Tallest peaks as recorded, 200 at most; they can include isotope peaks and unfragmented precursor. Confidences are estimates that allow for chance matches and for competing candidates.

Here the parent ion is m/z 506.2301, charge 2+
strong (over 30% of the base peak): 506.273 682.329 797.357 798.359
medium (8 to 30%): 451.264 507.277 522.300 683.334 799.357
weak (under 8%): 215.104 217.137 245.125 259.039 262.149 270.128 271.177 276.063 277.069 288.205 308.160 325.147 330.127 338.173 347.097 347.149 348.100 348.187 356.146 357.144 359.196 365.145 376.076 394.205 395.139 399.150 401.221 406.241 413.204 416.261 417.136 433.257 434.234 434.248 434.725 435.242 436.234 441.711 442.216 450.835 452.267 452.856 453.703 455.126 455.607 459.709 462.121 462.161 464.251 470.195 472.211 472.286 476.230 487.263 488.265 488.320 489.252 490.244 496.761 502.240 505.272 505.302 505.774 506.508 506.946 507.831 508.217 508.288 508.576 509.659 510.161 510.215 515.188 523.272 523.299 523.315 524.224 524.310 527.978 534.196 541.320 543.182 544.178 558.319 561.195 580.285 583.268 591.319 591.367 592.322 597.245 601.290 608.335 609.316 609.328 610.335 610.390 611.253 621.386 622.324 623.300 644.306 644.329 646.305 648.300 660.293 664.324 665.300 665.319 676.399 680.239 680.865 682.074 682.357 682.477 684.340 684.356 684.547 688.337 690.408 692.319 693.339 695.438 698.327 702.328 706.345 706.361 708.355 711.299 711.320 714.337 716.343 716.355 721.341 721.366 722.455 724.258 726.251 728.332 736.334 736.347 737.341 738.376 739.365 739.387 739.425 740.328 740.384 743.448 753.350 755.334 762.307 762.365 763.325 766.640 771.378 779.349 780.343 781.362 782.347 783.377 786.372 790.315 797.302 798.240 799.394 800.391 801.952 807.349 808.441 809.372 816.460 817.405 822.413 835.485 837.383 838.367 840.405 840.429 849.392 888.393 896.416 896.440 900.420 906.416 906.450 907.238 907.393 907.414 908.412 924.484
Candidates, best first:
  DVDC(cam)AYLR: almost certain, 99%
Mods: carbamidomethylation on C4 | Formula: C42H66N12O15S | Theoretical neutral mass: 1010.4491 Da | Mass error: -3.4 ppm | Share of listed intensity explained: 56% | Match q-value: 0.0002 | Neutral mass: 1010.446 Da | Order taken from the database: L7-R8
Ion assignments:
- y6, 797.357
- y5, 682.329
- y6 13C, 798.359
- y4, 522.300
- y5 13C, 683.334
- y3, 451.264
- y6 13C2, 799.357
- y6-H2O, 779.349
- y3 13C, 452.267
- y4 13C, 523.299
- internal DC(cam)AY, 510.161
- internal DC(cam), 276.063
- internal DC(cam)A, 347.097
- internal C(cam)AY, 395.139
- b2, 215.104
- y5-NH3, 665.300
- y3-NH3, 434.234
- y5 13C2, 684.340
- y2, 288.205
- internal AYL, 348.187
- y3-H2O, 433.257
- internal DC(cam)A 13C, 348.100
- internal DC(cam) 13C, 277.069
- b3, 330.127
- internal C(cam)AYL, 508.217
- y3-NH3 13C, 435.242
- b5, 561.195
- b6, 724.258
- y7, 896.416
- b5-H2O, 543.182
- y2-NH3, 271.177

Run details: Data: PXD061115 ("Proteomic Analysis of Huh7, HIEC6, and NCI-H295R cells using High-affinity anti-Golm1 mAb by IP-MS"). Organism: Homo sapiens. Recorded for this sample: strain: HIEC-6; treatment: control IgG pull-down; extract: immunoprecipitation. Digestion: trypsin. The mass spectrometer was Bruker Daltonics timsTOF series.